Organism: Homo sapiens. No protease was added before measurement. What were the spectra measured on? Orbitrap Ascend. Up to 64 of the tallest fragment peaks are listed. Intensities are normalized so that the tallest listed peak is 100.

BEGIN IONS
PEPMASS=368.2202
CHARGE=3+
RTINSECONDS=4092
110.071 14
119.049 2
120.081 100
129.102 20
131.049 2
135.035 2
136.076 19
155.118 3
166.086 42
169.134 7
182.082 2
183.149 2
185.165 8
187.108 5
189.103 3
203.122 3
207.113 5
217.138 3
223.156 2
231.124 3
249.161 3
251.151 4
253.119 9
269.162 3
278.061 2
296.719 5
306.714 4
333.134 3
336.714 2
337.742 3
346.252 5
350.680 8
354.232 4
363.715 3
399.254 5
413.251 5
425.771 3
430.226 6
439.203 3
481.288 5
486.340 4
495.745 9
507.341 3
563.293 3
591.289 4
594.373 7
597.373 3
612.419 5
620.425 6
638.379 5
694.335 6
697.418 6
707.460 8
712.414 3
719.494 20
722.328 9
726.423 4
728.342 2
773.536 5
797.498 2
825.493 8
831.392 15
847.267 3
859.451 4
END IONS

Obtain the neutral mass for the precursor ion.
Evaluating 3 × (m/z − 1.00728) gives 1101.639 Da.

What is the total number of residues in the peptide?
It contains 9 residues.

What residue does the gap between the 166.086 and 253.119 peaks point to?
Subtraction gives 87.033, which matches the residue mass of serine (S) (87.032).

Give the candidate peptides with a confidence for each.
KKHILVMSF
Reliability: 0.99
Other candidates: nothing close

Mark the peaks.
110.071: H immonium, 120.081: F immonium, 129.102: b2^2+, 166.086: y1, 223.156: int HI-CO, 251.151: int HI, 253.119: y2, 425.771: b7^2+, 507.341: b4, 620.425: b5, 719.494: b6

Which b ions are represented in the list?
b2, b4, b5, b6 and b7.

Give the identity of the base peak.
The ion observed at m/z 120.081 is F immonium. It represents the immonium ion of phenylalanine.

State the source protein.
Serine/threonine-protein kinase RIO3 (RIOK3, O14730), residues 353 to 361.

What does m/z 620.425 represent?
Ion b5 is the peak at m/z 620.425: the first 5 residues (KKHIL), charge 1+.